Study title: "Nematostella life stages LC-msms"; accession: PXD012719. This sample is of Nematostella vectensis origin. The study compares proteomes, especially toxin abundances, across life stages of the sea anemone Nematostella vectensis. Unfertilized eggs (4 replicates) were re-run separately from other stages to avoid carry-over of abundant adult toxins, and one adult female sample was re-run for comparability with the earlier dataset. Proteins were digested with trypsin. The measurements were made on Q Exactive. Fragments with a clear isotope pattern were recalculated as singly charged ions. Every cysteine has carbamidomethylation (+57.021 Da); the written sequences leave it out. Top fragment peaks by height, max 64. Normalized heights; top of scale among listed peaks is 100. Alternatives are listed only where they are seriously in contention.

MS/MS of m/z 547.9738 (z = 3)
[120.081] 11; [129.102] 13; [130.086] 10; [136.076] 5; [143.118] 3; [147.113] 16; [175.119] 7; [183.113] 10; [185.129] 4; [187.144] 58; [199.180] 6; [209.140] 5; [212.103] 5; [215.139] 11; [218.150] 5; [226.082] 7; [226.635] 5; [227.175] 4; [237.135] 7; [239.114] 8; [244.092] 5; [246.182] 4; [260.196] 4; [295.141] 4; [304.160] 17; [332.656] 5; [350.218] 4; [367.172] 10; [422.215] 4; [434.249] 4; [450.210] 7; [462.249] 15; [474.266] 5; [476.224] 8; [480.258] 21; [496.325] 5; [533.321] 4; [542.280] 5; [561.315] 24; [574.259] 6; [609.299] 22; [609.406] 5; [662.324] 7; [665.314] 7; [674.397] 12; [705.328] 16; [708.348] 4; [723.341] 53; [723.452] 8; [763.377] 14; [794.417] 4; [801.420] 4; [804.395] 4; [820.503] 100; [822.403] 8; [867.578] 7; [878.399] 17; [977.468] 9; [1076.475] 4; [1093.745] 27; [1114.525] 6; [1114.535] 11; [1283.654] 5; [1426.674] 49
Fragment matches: 147.113 [y1 +K], 260.196 [y2 +I], 496.325 [y4 +HV], 609.406 [y5 +L], 723.452 [y6 +N], 820.503 [y7 +P], 239.114 [b2 +HT], 367.172 [b3 +Q], 480.258 [b4 +I], 609.299 [b5 +E], 723.341 [b6 +N], 822.403 [b7 +V], 1283.654 [b11], 129.102 [y1-H2O], 130.086 [y1-NH3], 462.249 [b4-H2O], 705.328 [b6-H2O], 804.395 [b7-H2O], 794.417 [a7], 209.140 [internal HV-CO], 212.103 [internal PN], 226.082 [internal EN-H2O], 237.135 [internal HV], 244.092 [internal EN], 350.218 [internal LHV], 561.315 [internal PNLHV], 674.397 [internal PNLHVI]
Suggested sequence: HTQIENVPNLHVIK, probability 0.99
Modifications: none | Precursor mass error: -0.2 ppm | Backbone bonds with an ion: 12 of 13 | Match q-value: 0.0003 | Protein: Plectin/eS10 N-terminal domain-containing protein (NEMVEDRAFT_v1g239161, A7RLM9) | Protein positions: 32-45 | Taxon: Nematostella vectensis | Order not fixed by the main ion series: H1-T2